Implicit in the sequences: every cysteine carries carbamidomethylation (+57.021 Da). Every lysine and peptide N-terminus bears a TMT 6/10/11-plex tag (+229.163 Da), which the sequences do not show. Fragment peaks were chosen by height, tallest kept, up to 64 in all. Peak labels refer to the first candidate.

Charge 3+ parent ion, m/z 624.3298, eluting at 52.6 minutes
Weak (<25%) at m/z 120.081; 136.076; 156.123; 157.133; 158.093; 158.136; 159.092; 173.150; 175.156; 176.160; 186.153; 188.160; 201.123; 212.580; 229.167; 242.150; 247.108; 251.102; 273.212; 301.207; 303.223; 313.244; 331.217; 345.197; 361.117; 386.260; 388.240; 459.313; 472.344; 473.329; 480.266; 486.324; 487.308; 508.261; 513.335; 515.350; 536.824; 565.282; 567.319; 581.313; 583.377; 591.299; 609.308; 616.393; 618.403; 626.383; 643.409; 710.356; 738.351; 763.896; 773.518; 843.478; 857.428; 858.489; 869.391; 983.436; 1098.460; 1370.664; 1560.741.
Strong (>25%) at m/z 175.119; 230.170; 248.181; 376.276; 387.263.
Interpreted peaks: 136.076 [imm Y] | 158.093 [y1-NH3] | 175.119 [y1] | 230.170 [intact tag] | 345.197 [b1] | 361.117 [int(MND)] | 387.263 [y4²⁺] | 480.266 [a2] | 508.261 [b2] | 515.350 [y2-NH3] | 567.319 [y7²⁺] | 581.313 [a3] | 591.299 [b3-H2O] | 609.308 [b3] | 643.409 [y3-NH3] | 710.356 [a4] | 738.351 [b4] | 763.896 [y10²⁺] | 773.518 [y4] | 869.391 [b5] | 983.436 [b6] | 1098.460 [b7]
Best hit: DYTEMNDLQKR 99%
Modified residues: only the fixed ones
Calculated mass: 1869.9660 Da
Intensity explained: 54%
Bond coverage: 8 of 10
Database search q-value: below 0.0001
Protein's organism: Mus musculus
Residues the ladder does not order: L8-K10

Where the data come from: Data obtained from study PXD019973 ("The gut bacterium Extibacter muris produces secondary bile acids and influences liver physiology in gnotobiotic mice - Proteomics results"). This one is from Mus musculus. Recorded for this sample: material: liver. Protein cleavage by trypsin. Recorded on Q Exactive HF.